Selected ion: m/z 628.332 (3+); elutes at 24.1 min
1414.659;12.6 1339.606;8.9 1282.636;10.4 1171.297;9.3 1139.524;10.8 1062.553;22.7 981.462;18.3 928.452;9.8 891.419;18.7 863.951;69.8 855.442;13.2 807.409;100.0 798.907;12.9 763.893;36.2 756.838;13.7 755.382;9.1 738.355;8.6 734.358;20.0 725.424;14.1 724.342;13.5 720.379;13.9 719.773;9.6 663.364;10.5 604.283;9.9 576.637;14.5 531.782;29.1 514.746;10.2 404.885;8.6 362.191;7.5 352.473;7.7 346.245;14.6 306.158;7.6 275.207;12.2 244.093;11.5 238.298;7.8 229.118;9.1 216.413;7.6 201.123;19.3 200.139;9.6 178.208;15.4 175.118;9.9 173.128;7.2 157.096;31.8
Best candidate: GVLSSDDQEKVHLEAKK
Confidence: probable
Monoisotopic mass: 1881.9796 Da | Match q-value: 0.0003 | Protein's organism: Flavobacterium johnsoniae | Observed mass: 1881.974 Da | Order not shown by the fragments: G1-V2, D6-V11, H12-E14
Fragment annotation: b2 = 157.096, int LS-28 = 173.128, int AK = 200.139, int LS = 201.123, int DQ = 244.093, y2 = 275.207, y3 = 346.245, y12(2+) = 720.379, y6 = 725.424, y13-17(2+) = 755.382, y13(2+) = 763.893, y14(2+) = 807.409, y15-17(2+) = 855.442, y15(2+) = 863.951

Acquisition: Sample origin: Flavobacterium johnsoniae UW101. Sample details: strain: UW101; extract: SDS-PAGE gel bands, trypsin digest. Protein digestion was performed with trypsin. Which instrument? Orbitrap Fusion Lumos.